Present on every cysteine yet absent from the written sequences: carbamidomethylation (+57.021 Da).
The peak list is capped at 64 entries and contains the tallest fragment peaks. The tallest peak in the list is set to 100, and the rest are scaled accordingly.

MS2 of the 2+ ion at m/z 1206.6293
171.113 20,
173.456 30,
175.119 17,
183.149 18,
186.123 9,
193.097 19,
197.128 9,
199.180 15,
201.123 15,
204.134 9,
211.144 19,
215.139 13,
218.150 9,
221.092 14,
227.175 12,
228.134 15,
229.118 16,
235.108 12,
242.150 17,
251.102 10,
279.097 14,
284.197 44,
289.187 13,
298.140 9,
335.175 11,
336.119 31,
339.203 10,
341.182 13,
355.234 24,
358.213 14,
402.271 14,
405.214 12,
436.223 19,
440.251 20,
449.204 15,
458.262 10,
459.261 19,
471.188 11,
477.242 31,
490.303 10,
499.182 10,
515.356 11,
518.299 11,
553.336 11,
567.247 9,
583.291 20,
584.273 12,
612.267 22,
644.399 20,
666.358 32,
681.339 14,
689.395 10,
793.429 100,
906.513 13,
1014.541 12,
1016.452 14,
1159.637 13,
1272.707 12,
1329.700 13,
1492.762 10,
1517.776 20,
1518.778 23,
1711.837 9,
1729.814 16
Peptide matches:
  GILIAYASMYGNTENAVEILAAK, 90%
PTMs: none | Calculated monoisotopic mass: 2411.2406 Da | Matched intensity: 16% | Cleavages seen: 9 of 22 | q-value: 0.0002
Peaks accounted for:
| m/z | ion |
|---|---|
| 171.11 | b2 |
| 201.12 | y2-NH3 |
| 218.15 | y2 |
| 284.20 | b3 |
| 289.19 | y3 |
| 402.27 | y4 |
| 515.36 | y5 |
| 644.40 | y6 |
| 1329.70 | y13 |
| 1492.76 | y14 |

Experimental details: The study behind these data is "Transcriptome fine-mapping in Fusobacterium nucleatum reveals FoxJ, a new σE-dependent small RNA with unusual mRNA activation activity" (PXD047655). Sample origin: Fusobacterium nucleatum subsp. nucleatum ATCC 23726. Experimental condition: strain: ATCC 23726; material: cells; genome: NZ_CP028109.1. Digestion: trypsin. Instrument = Orbitrap Fusion; fragmentation = HCD.